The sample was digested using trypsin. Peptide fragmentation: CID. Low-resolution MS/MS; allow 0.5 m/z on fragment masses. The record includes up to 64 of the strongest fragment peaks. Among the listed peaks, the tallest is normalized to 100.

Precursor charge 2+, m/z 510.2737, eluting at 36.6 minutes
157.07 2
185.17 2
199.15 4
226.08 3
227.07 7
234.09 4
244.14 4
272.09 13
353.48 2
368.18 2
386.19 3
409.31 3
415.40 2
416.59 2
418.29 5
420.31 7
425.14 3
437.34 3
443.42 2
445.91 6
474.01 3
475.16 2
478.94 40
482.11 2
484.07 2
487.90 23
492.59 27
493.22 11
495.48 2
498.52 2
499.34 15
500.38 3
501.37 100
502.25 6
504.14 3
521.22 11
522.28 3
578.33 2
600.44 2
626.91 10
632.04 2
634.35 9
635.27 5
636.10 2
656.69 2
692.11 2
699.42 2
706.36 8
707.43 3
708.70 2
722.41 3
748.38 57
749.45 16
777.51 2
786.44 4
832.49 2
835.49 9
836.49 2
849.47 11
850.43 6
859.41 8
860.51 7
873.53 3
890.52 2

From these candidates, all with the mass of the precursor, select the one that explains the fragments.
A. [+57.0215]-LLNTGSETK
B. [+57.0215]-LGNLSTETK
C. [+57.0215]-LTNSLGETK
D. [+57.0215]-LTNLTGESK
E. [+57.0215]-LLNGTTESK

D, that is, [+57.0215]-LTNLTGESK. The counts of b and y ions that match are 5 for A, 3 for B, 7 for C, 13 for D and 5 for E.

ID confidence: high
Identified fragments: 234.09 (y2+), 244.14 (a2+), 272.09 (b2+), 368.18 (b3-H2O+), 386.19 (b3+), 420.31 (y4+), 499.34 (b4+), 500.38 (b4+ isotope), 501.37 (precursor-H2O++), 521.22 (y5+), 522.28 (y5+ isotope), 600.44 (b5+), 634.35 (y6+), 635.27 (y6+ isotope), 748.38 (y7+), 749.45 (y7+ isotope), 786.44 (b7+), 849.47 (y8+), 850.43 (y8+ isotope), 873.53 (b8+)